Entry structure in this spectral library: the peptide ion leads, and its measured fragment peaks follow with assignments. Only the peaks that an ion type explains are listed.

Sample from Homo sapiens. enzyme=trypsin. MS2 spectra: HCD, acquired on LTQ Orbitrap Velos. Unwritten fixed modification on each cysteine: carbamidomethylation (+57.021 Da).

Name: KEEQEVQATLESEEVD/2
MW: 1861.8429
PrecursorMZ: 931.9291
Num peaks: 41
101.071 12 imm Q
102.055 53 imm E
134.044 42 y1
187.143 21 internal-TL-CO
189.086 36 internal-ES-CO
199.070 38 internal-ES-H2O
201.122 37 internal-EV-CO
215.138 29 internal-TL
217.081 100 internal-ES
228.133 10 internal-VQ
229.117 21 internal-EV
233.113 55 y2
240.097 12 internal-EQ-H2O
240.133 16 b2-H2O
241.082 34 internal-EE-H2O
243.133 29 internal-LE
258.107 23 internal-EQ
259.091 55 internal-EE
328.113 47 internal-ESE-H2O
346.123 92 internal-ESE
358.158 10 internal-EEV
445.191 15 internal-SEEV
471.728 13 b8++
475.165 24 internal-ESEE
513.246 47 b9-H2O++
515.247 19 b4
522.254 33 b9++
569.787 21 b10-H2O++
644.289 50 b5
715.362 21 a6
725.342 11 b6-H2O
743.355 75 b6
854.384 11 b7-NH3
871.414 71 b7
942.452 58 b8
1025.491 33 b9-H2O
1043.492 36 b9
1285.620 35 b11
1354.659 15 b12-H2O
1372.656 10 b12
1501.697 12 b13
Conf.: secure, 99%